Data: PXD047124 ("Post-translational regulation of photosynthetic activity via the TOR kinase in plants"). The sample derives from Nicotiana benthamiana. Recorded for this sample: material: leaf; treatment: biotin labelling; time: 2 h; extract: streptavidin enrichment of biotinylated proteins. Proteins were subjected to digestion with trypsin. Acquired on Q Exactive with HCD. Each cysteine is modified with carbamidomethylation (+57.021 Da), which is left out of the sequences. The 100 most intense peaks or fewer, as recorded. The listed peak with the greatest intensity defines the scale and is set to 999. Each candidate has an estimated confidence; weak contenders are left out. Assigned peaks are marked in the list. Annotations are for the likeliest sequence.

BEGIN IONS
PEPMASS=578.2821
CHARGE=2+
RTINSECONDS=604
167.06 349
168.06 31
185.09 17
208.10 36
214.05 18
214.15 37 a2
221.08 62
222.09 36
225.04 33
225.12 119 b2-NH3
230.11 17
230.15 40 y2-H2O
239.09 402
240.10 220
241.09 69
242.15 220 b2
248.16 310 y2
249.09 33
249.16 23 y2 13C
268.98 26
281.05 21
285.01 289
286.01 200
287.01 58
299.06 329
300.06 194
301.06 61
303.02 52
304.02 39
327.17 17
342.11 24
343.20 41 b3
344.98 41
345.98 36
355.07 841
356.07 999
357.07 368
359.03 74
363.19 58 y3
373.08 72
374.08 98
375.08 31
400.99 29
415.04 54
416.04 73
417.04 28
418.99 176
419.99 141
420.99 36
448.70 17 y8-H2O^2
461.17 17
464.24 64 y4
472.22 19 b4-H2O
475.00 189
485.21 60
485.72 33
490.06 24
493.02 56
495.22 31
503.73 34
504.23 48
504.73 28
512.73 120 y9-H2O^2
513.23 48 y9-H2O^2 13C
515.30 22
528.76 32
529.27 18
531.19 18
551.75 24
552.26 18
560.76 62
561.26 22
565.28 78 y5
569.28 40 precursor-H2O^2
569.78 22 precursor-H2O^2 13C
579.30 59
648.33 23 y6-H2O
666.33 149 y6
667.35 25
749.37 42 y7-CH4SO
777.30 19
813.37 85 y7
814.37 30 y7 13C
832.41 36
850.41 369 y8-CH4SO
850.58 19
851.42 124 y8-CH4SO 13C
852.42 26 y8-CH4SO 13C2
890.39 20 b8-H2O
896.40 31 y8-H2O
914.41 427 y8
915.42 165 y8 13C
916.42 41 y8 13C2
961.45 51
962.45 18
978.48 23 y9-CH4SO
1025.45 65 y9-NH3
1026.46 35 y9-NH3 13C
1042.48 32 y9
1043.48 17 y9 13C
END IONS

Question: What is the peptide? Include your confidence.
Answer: IQTM(ox)TTTDTK (confident)